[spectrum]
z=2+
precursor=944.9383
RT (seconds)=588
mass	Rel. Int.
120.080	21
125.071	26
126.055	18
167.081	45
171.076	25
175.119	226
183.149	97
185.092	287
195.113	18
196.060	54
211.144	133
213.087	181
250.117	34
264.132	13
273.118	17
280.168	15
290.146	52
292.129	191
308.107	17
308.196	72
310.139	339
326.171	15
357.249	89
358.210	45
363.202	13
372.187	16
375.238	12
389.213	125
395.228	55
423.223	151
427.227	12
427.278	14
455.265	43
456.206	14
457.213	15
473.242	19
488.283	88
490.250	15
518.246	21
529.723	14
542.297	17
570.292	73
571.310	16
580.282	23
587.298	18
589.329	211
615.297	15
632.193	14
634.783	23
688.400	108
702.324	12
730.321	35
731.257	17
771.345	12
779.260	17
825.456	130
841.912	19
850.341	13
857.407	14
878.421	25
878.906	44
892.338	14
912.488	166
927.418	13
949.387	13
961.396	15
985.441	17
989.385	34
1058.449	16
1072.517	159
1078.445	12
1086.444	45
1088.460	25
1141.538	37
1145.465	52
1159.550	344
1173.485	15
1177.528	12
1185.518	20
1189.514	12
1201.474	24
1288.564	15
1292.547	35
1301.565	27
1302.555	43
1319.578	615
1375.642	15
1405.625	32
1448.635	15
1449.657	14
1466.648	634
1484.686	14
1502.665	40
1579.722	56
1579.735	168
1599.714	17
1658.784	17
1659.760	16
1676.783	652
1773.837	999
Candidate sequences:
  DPPLFC(+57.02)SC(+57.02)SHVTVVDR [almost certain]
Error: +0.7 ppm | Intensity explained: 86% | Backbone bonds with an ion: 15 of 15 | Residues whose order the peaks leave open: none
Annotation: Imm-F at 120.080 | y1+ at 175.119 | internal PL-CO at 183.149 | a2+ at 185.092 | internal PP at 195.113 | internal PL at 211.144 | b2+ at 213.087 | y2-NH3+ at 273.118 | y2+ at 290.146 | b3-H2O+ at 292.129 | internal FC(+57.02) at 308.107 | internal PPL at 308.196 | b3+ at 310.139 | internal PLF at 358.210 | y3-NH3+ at 372.187 | y3+ at 389.213 | a4+ at 395.228 | b4+ at 423.223 | internal PPLF at 455.265 | y4+ at 488.283 | internal PLFC(+57.02) at 518.246 | a5+ at 542.297 | b5+ at 570.292 | y10++ at 580.282 | y5+ at 589.329 | internal PPLFC(+57.02) at 615.297 | y6+ at 688.400 | a6+ at 702.324 | b6+ at 730.321 | y7+ at 825.456 | y15-H2O++ at 878.421 | y15-NH3++ at 878.906 | y8+ at 912.488 | y9+ at 1072.517 | y10-H2O+ at 1141.538 | y10+ at 1159.550 | a10+ at 1173.485 | b10+ at 1201.474 | y11-H2O+ at 1301.565 | y11-NH3+ at 1302.555 | y11+ at 1319.578 | y12-H2O+ at 1448.635 | y12+ at 1466.648 | y13+ at 1579.735 | b14+ at 1599.714 | y14-H2O+ at 1658.784 | y14-NH3+ at 1659.760 | y14+ at 1676.783 | y15+ at 1773.837

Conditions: The proteins underwent trypsin digestion. Run on Orbitrap Fusion Lumos.